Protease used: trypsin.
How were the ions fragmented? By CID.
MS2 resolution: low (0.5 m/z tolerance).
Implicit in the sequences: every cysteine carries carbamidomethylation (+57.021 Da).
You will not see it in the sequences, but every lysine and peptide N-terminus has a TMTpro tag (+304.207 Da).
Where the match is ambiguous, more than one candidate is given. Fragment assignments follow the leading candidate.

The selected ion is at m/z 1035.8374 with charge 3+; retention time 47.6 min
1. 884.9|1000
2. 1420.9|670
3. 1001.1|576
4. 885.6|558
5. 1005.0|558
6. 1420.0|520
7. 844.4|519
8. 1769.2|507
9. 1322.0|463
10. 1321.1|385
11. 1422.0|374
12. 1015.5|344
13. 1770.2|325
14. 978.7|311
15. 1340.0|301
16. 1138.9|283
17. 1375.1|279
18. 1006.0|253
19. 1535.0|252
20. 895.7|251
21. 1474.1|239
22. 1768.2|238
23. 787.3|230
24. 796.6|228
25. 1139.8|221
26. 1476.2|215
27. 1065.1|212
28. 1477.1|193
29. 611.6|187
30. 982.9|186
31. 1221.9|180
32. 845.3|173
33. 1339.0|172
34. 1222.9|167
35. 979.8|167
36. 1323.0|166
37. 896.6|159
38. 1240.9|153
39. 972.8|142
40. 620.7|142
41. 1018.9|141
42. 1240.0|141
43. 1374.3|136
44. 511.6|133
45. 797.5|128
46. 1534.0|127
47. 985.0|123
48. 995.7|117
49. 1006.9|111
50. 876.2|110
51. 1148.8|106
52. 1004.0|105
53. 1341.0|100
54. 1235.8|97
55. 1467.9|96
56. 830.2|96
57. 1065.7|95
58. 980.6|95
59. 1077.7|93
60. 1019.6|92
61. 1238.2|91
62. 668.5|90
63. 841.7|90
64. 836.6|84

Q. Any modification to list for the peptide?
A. No reportable modification.

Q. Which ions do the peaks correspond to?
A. a_2+ = 511.6; b_3+ = 668.5; b_12++ = 787.3; b_4+ = 796.6; b_4+ isotope = 797.5; b_13++ = 844.4; b_5+ = 895.7; b_5+ isotope = 896.6; y_10+ = 978.7; b_6+ = 982.9; y_11+ = 1077.7; b_8+ = 1138.9; b_8+ isotope = 1139.8; y_12+ = 1148.8; b_9-H2O+ = 1221.9; b_9-H2O+ isotope = 1222.9; y_13+ = 1235.8; b_9+ = 1240.0; b_10-H2O+ = 1321.1; b_10+ = 1339.0; y_15+ = 1420.0; y_16+ = 1534.0; y_18+ = 1768.2

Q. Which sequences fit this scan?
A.
1. SFEQVSGVTVPHNPSSAVGCGAGTDANR (very strong)

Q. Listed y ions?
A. y10, y11, y12, y13, y15, y16 and y18.

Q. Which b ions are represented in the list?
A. b3, b4, b5, b6, b8, b9, b10, b12 and b13.

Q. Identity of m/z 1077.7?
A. Ion y_11+ is the peak at m/z 1077.7: the last 11 residues (VGCGAGTDANR), charge 1+.

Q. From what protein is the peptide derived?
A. Hyccin (HYCC1, Q9BYI3), residues 453 to 480.